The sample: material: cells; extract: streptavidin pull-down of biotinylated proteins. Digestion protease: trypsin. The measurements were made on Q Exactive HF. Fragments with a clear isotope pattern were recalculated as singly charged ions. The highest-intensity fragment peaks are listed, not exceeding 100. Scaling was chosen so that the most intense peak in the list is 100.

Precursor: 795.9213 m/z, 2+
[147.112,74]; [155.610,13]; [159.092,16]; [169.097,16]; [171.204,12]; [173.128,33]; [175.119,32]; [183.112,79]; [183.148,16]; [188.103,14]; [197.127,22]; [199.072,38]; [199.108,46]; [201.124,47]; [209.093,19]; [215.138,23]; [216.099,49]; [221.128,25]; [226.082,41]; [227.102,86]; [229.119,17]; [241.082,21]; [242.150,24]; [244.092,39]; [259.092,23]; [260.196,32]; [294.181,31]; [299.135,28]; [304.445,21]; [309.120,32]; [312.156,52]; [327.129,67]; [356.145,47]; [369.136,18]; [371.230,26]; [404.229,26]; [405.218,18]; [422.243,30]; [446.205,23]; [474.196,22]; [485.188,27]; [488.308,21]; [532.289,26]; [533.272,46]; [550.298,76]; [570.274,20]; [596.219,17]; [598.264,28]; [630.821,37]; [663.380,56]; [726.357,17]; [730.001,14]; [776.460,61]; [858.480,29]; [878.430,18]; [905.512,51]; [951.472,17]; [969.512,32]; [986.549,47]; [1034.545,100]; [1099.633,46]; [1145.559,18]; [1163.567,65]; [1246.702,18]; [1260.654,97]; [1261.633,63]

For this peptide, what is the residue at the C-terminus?
K, that is, lysine.

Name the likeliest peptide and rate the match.
ENTFLQEQLVELK
Reliability: secure, 99%

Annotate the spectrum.
y1 +K at 147.112; y2 +L at 260.196; y4 +VE at 488.308; y8 at 986.549; y9 +L at 1099.633; y10 +F at 1246.702; b2 +EN at 244.092; y3-H2O at 371.230; b2-H2O at 226.082; b3-H2O at 327.129; b4-H2O at 474.196; a2 at 216.099

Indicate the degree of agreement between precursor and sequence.
The mass error is -1.3 ppm, as the calculated m/z is 795.9223.

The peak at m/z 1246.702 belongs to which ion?
Ion y10 is the peak at m/z 1246.702: the last 10 residues (FLQEQLVELK), charge 1+.